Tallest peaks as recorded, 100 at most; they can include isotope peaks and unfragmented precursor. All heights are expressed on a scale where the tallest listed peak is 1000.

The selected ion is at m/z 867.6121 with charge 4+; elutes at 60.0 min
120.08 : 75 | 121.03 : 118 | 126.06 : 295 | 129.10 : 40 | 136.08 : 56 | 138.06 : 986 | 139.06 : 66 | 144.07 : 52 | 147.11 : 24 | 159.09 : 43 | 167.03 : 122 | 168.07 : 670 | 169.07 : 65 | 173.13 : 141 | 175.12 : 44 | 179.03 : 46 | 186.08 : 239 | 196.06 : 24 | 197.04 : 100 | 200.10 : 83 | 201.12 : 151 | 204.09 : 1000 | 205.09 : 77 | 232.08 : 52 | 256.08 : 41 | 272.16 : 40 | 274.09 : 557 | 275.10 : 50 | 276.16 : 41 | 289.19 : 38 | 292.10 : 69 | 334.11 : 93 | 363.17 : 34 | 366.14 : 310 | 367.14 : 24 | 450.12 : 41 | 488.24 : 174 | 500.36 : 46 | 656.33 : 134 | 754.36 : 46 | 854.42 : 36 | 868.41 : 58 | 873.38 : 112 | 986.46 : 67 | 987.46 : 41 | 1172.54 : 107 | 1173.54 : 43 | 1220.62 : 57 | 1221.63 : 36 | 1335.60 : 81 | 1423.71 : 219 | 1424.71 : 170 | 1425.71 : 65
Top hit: none found
Observed mass: 3466.419 Da
Several fragments fit a peptide of similar m/z: SIAQYWLGC(cam)PAPDEK (2+, m/z 867.92): y1 147.11, b2 201.12, b3 272.16, y2 276.16, y4 488.24, y6 656.33, y8 873.38, y9 986.46, y10 1172.54, y11 1335.60

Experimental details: Sample species: Equus caballus. Sample details: material: synovial fluid; extract: ProteoMiner depleted. Enzyme used for proteolysis: trypsin. MS used: Q Exactive.